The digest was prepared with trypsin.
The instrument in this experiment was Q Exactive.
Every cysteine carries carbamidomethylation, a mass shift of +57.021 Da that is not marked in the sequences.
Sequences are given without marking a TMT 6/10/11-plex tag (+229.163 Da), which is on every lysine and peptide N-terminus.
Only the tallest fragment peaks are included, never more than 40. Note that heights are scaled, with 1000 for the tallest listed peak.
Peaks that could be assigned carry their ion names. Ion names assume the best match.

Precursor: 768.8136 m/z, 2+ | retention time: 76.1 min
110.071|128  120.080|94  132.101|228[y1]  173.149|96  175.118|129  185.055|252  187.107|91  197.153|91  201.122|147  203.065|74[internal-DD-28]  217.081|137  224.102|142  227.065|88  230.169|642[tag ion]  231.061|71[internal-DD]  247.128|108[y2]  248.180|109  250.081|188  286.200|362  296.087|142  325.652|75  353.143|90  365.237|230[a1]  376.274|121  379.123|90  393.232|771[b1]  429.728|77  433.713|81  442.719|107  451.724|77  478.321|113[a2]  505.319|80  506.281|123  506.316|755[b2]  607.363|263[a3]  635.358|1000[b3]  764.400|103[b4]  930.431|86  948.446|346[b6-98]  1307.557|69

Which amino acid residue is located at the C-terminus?
Leucine or isoleucine, written L/I.

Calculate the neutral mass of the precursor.
Taking the proton mass 1.00728 off the m/z and then multiplying by 2 gives 1535.613 Da.

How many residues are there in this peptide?
10 residues long.

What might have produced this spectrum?
YLEES(ph)DEDDL
ID confidence: 99%

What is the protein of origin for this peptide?
DNA topoisomerase 2-alpha (TOP2A, P11388), residues 1521 to 1530.

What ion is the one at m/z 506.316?
At m/z 506.316 the ion is b2, which denotes the first 2 residues (YL), charge 1+.